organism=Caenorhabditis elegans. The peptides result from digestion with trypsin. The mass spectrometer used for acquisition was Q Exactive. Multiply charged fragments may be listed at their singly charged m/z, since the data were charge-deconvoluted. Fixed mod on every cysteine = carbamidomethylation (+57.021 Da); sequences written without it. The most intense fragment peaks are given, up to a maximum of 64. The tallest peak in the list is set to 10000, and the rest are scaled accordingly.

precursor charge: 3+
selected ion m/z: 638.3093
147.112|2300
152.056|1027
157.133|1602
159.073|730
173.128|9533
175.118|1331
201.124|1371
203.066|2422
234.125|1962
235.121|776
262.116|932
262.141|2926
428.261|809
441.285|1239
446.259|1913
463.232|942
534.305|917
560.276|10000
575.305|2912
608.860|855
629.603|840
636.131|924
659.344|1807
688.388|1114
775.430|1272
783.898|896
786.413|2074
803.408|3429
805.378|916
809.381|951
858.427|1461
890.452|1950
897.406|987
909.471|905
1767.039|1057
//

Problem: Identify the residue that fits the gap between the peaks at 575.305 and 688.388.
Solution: A residue mass of 113.084, that of leucine or isoleucine (L/I), matches the observed gap of 113.083.

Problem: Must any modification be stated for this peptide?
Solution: The answer is no.

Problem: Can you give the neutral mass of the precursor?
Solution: 1911.906 Da. Working: subtract the proton mass 1.00728 from the m/z, then multiply by 3.

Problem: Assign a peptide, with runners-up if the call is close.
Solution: SLPHVESASDSDLEAIDK
Confidence: secure, 99%

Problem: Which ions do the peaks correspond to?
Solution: y1 at 147.112, y2 at 262.141, y4 at 446.259, y5 at 575.305, y6 at 688.388, y8 at 890.452, b2 at 201.124, b5 at 534.305, a2 at 173.128, internal-SD at 203.066, internal-PH at 235.121, internal-PHVE at 463.232